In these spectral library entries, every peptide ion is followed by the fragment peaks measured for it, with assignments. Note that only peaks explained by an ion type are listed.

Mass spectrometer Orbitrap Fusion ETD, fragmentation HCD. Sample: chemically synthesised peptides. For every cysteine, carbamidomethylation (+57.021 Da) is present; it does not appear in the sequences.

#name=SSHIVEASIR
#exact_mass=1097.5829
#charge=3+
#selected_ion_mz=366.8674
M/Z | I(rel) | Annotation
:-: | :-: | :-:
102.055 | 24.6 | imm. E
110.071 | 41.7 | imm. H
158.092 | 13.8 | y1-NH3
175.119 | 64.8 | y1
271.175 | 11.1 | y2-NH3
288.203 | 31.7 | y2
294.118 | 20.7 | b3-H2O
312.130 | 84.8 | b3
338.182 | 19.3 | int. SHI
375.233 | 100.0 | y3
397.218 | 12.9 | a4
425.211 | 49.0 | b4
428.260 | 8.7 | y4-H2O
446.271 | 86.0 | y4
506.281 | 7.0 | y9(2+)
524.281 | 26.9 | b5
557.302 | 30.5 | y5-H2O
575.312 | 34.4 | y5
653.327 | 10.7 | b6
674.381 | 6.9 | y6
787.468 | 6.7 | y7
Certainty: 99%

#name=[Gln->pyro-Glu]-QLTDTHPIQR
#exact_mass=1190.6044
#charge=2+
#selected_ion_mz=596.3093
M/Z | I(rel) | Annotation
:-: | :-: | :-:
110.071 | 16.2 | imm. H
175.119 | 8.2 | y1
197.128 | 2.7 | a2
211.118 | 2.2 | int. TH-CO
217.082 | 4.2 | int. TD
239.113 | 4.9 | int. TH
286.150 | 1.9 | y2-NH3
300.118 | 2.5 | int. TDT-H2O
303.177 | 5.4 | y2
318.129 | 2.5 | int. TDT
325.690 | 9.4 | y5(2+)
326.167 | 3.2 | b3
376.213 | 10.6 | y6(2+)
416.262 | 3.3 | y3
423.187 | 1.7 | b4-H2O
433.727 | 3.7 | y7(2+)
441.197 | 2.8 | b4
484.251 | 6.9 | y8(2+)
513.313 | 100.0 | y4
524.235 | 1.8 | b5-H2O
542.245 | 7.6 | b5
587.303 | 14.6 | precursor-H2O(2+)
650.372 | 17.9 | y5
651.301 | 12.3 | a6
652.312 | 1.8 | a6 M+1
661.294 | 7.8 | b6-H2O
679.302 | 15.4 | b6
751.421 | 6.7 | y6
866.447 | 4.8 | y7
889.445 | 3.5 | b8
1017.501 | 3.0 | b9
Certainty: 99%

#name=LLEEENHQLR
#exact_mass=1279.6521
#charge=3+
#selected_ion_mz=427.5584
M/Z | I(rel) | Annotation
:-: | :-: | :-:
110.071 | 83.7 | imm. H
175.119 | 75.9 | y1
199.181 | 100.0 | a2
227.175 | 24.4 | b2
277.162 | 23.3 | y4(2+)
288.202 | 27.8 | y2
334.183 | 19.7 | y5(2+)
416.266 | 48.7 | y3
454.720 | 27.0 | y7-NH3(2+)
463.227 | 22.4 | y7(2+)
518.743 | 98.8 | y8-H2O(2+)
527.748 | 77.4 | y8(2+)
553.321 | 38.7 | y4
584.291 | 65.1 | y9(2+)
667.363 | 43.2 | y5
796.402 | 40.3 | y6
925.446 | 40.8 | y7
Certainty: 99%